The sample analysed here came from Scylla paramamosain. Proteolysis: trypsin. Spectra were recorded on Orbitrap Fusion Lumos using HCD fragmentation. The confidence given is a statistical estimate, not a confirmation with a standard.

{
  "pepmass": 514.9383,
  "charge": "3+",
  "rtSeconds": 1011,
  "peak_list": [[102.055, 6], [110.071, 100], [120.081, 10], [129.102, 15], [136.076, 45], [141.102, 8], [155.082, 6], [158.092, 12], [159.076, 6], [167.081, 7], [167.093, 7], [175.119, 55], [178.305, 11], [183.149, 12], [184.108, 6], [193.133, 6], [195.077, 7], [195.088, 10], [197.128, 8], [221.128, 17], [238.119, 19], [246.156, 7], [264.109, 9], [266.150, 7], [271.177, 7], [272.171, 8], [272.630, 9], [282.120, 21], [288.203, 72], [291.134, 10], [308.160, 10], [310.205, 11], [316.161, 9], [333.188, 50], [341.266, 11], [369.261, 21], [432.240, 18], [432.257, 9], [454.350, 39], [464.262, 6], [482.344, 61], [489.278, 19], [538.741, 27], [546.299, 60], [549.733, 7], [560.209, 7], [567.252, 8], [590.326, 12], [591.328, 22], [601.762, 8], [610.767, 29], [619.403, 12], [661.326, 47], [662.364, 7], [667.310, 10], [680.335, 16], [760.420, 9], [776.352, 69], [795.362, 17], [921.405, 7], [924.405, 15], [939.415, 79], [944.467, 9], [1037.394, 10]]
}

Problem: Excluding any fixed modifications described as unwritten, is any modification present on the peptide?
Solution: No, none.

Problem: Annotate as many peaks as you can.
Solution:
m/z 175.119: y1 +R
m/z 288.203: y2 +L
m/z 680.335: y5 +YND
m/z 795.362: y6 +D
m/z 924.405: y7 +E
m/z 369.261: b3 +RVI
m/z 482.344: b4 +I
m/z 619.403: b5 +H
m/z 310.205: b5^2
m/z 432.240: b7^2 +ED
m/z 158.092: y1-17
m/z 271.177: y2-17
m/z 120.081: b2-17^2
m/z 341.266: a3
m/z 454.350: a4
m/z 102.055: Imm-E
m/z 110.071: Imm-H
m/z 136.076: Imm-Y

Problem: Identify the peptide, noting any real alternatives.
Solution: RVIIHEDYNDLR [99%]

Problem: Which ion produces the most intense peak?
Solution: m/z 110.071: Imm-H, the immonium ion of histidine.

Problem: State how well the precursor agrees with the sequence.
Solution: The error is -1.3 ppm, given a calculated m/z of 514.9390.